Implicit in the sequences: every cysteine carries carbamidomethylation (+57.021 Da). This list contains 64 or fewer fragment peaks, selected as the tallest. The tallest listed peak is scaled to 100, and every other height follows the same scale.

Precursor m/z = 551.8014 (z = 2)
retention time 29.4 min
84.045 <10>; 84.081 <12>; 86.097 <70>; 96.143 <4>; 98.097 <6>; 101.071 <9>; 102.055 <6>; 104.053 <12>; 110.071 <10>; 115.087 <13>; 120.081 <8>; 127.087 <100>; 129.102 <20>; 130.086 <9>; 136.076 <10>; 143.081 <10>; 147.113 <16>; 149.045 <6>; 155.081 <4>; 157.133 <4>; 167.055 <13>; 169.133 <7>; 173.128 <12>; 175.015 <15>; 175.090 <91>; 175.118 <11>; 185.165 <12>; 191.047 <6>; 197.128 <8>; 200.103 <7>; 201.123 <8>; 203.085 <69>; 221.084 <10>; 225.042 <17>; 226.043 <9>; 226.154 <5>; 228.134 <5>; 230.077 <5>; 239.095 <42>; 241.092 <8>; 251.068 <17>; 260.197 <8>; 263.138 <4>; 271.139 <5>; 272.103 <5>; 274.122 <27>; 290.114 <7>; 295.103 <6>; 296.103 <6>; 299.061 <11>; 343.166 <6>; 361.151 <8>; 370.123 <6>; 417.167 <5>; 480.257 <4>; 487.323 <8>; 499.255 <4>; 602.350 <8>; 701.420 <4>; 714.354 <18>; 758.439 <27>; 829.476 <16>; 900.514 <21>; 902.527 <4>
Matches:
#1 AMAAGVDNLLK (firm)
Mods: none
Mass error: +2.7 ppm
Intensity explained: 49%
Cleavages seen: 8 of 10
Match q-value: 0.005
Residues the ladder does not order: A1-M2, N8-L9
Annotated peaks: y1 (147.113); y2 (260.197); y4 (487.323); y5 (602.350); y6 (701.420); y7 (758.439); y8 (829.476); y9 (900.514); b2 (203.085); b3 (274.122); y1-H2O (129.102); y1-NH3 (130.086); a2 (175.090); internal-AA-CO (115.087); internal-AA (143.081); internal-AAG (200.103); internal-NL (228.134); internal-DN (230.077); imm(K-NH3) (84.081); imm(L/I) (86.097); imm(M) (104.053)

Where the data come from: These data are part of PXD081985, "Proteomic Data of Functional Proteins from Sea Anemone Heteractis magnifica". Conditions of this sample: organism: Heteractis magnifica; material: tentacle tissue. The protease here was trypsin. Measured on Q Exactive (HCD).